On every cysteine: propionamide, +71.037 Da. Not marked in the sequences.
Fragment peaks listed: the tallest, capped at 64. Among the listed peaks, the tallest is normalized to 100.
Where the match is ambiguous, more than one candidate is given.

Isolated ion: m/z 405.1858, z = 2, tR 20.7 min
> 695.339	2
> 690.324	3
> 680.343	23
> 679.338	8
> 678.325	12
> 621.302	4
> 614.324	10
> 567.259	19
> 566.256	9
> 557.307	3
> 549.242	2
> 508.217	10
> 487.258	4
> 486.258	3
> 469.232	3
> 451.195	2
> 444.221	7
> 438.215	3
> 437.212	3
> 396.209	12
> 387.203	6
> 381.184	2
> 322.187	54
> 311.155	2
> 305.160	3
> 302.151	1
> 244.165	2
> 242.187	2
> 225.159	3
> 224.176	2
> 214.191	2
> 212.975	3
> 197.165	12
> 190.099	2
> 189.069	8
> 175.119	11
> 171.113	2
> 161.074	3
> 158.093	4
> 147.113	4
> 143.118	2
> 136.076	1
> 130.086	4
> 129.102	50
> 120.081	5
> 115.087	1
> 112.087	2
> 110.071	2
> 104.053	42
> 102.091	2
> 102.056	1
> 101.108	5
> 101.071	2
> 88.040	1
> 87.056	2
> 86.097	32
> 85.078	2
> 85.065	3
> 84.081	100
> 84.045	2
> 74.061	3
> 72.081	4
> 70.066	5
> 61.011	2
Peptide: MGLGM(+15.99)ER [0.99]
Modified residues: oxidation on M5 | Chemical formula: C31H56N10O11S2 | Measured neutral mass: 808.357 Da
Interpreted peaks: imm(M) at 104.05, imm(L/I) at 86.10, y6 at 678.33, y1 at 175.12, y6-64 at 614.32, y4 at 508.22, b2 at 189.07, y4-64 at 444.22, y5 at 621.30, y1-17 at 158.09, a2 at 161.07, y5-64 at 557.31, imm(R-17) at 112.09, imm(E-18) at 84.05, y5^2 at 311.16, y3 at 451.20, b3 at 302.15, imm(E) at 102.06

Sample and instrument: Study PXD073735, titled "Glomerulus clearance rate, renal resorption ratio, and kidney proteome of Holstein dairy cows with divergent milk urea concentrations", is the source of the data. This sample is of Bos taurus origin. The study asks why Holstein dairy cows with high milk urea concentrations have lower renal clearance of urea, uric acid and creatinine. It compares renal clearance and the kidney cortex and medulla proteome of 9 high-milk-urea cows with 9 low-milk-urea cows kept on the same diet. Proteolysis: trypsin. Tandem mass spectra were obtained on Q Exactive HF.